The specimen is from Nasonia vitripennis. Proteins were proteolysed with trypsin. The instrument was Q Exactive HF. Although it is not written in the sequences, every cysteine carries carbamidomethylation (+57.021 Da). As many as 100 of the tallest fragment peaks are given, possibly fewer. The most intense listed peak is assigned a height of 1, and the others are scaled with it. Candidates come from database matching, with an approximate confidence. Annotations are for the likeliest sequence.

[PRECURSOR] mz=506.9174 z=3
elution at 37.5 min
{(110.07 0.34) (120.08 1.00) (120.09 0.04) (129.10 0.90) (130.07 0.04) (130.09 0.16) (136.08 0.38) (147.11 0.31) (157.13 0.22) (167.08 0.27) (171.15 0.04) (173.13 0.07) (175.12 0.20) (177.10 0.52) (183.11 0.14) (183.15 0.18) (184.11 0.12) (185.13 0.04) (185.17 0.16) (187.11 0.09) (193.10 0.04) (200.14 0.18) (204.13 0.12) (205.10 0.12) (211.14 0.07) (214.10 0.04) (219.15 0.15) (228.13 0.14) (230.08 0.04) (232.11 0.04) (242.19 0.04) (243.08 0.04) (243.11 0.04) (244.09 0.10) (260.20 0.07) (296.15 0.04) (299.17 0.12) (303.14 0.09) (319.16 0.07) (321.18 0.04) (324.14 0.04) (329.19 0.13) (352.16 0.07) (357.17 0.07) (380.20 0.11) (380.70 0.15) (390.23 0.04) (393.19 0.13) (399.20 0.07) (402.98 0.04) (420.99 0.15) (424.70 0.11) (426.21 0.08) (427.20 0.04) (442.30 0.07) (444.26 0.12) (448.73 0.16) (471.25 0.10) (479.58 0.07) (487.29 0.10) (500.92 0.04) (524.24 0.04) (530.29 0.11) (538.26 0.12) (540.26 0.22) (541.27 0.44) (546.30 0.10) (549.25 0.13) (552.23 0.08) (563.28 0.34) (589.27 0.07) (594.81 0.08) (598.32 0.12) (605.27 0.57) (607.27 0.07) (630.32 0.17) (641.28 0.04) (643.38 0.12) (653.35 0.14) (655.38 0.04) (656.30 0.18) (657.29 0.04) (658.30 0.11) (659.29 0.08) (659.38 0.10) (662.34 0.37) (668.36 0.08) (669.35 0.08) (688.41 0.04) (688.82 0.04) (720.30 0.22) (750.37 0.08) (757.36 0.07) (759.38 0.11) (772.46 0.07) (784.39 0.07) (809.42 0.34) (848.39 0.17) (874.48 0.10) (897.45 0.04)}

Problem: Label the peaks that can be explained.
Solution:
mz,ion
605.27,y(5)
541.27,y(5)-CH4SO
540.26,b(5)-H2O
720.30,y(6)
175.12,y(1)
656.30,y(6)-CH4SO
630.32,y(11)^2
848.39,y(7)
448.73,b(8)-H2O^2
653.35,b(6)-H2O
329.19,y(3)-CH4SO
393.19,y(3)
598.32,y(11)-CH4SO^2
538.26,y(9)^2
424.70,y(7)^2
303.14,y(5)^2
426.21,b(4)-H2O
594.81,y(10)^2
784.39,y(7)-CH4SO
897.45,b(8)-NH3
243.08,b(2)-NH3
500.92,prec-H2O^3
427.20,b(4)-NH3
232.11,a(2)

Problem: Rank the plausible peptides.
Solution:
- QMAINIKDPDAM(ox)R, probability 99%

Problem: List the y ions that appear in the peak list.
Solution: y1, y3, y5, y6, y7, y9, y10 and y11.